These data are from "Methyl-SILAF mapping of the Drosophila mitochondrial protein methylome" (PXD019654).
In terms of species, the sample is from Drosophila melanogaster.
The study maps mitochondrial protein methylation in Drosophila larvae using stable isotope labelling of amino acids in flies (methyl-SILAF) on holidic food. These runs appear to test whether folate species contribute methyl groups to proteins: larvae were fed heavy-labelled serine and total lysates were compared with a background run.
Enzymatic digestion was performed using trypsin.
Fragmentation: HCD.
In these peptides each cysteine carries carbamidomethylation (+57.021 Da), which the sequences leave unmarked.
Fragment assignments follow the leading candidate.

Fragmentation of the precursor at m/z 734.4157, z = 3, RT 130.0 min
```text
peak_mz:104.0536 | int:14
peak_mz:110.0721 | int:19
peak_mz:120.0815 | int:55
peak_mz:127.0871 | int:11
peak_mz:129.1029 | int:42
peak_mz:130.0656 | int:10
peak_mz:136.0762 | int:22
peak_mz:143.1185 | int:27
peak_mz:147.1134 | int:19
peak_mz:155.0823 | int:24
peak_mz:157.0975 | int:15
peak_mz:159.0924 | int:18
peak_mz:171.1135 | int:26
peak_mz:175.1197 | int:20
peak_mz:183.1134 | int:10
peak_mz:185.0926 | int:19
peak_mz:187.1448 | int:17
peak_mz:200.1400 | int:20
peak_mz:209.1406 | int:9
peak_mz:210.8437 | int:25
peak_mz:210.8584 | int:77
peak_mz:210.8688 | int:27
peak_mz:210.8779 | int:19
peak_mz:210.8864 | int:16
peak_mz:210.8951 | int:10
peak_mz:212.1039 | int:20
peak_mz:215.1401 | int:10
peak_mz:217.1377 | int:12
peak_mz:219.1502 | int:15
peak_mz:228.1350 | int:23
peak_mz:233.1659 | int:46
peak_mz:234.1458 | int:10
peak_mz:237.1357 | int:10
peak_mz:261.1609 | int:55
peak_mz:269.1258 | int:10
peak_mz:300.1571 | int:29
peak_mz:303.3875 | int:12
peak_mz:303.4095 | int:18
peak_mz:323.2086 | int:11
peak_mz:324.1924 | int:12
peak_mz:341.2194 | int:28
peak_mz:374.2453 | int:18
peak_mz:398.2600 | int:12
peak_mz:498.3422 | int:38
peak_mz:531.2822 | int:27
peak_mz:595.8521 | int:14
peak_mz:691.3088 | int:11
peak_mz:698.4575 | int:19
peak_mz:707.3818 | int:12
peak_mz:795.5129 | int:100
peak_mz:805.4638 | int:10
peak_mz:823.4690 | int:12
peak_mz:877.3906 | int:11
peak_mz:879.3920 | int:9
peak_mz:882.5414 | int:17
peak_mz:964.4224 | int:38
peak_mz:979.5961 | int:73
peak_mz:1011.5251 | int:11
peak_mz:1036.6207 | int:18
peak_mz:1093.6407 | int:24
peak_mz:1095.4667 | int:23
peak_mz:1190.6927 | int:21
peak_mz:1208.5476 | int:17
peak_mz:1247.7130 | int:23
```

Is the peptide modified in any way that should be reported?
No, nothing to report.

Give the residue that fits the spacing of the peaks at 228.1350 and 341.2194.
Taking the difference yields 113.0844, in agreement with leucine or isoleucine (L/I), residue mass 113.0841.

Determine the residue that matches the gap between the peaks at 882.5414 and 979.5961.
Taking the difference yields 97.0547, in agreement with proline (P), residue mass 97.0528.

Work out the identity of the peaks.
{"175.1197": "y1+ +R", "498.3422": "y4+ +PLI", "698.4575": "y6+ +SL", "795.5129": "y7+ +P", "398.2600": "y7++", "882.5414": "y8+ +S", "979.5961": "y9+ +P", "1036.6207": "y10+ +G", "1093.6407": "y11+ +G", "1190.6927": "y12+ +P", "595.8521": "y12++", "1247.7130": "y13+ +G", "228.1350": "b2+ +QV", "341.2194": "b3+ +L", "823.4690": "b9+", "1011.5251": "b11+ +MG", "323.2086": "b3-H2O+", "324.1924": "b3-NH3+", "805.4638": "b9-H2O+", "200.1400": "a2+", "212.1039": "int(GPG)", "269.1258": "int(GPGG)", "104.0536": "imm M"}

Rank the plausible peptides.
QVLLGPGSAMGPGGPSPSLPLIR (secure, 99%)
Probably mixed in: LFLMSWCPDTAK, 2+, precursor 734.86. Ions: y1+ 147.1134, b2+ 261.1609, b3+ 374.2453, y5+ 531.2822, y6+ 691.3088, y7+ 877.3906, y8+ 964.4224, y9+ 1095.4667, y10+ 1208.5476